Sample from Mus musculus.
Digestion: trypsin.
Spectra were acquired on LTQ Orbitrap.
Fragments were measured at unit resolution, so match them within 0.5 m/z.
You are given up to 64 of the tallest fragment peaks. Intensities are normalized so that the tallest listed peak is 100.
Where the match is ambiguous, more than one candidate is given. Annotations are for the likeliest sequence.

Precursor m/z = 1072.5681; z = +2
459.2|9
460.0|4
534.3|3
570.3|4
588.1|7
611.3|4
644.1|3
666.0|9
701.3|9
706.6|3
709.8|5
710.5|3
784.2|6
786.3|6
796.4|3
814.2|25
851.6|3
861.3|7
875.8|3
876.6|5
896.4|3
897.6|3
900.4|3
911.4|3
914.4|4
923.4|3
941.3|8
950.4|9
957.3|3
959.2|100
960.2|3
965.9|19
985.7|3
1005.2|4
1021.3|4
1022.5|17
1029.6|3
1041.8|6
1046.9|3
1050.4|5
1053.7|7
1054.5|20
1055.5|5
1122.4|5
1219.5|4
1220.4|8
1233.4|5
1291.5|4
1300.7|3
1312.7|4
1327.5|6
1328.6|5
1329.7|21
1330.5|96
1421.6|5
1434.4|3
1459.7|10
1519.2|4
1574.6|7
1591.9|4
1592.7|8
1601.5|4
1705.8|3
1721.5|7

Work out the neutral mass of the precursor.
Neutral mass = 2 × (m/z − 1.00728) = 2143.122 Da.

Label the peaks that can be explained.
570.3: b5
611.3: y5
666.0: y12 2+
786.3: a7
796.4: b7-H2O
814.2: b7
861.3: y15 2+
911.4: b8
950.4: y17-H2O 2+
959.2: y17 2+
1022.5: y9
1122.4: b10
1219.5: b11
1233.4: y11
1330.5: y12
1459.7: y13
1574.6: y14

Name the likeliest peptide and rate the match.
ILPVFDEPPNPTNVEESLK(+6) (0.99)

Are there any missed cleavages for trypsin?
Missed cleavages: none.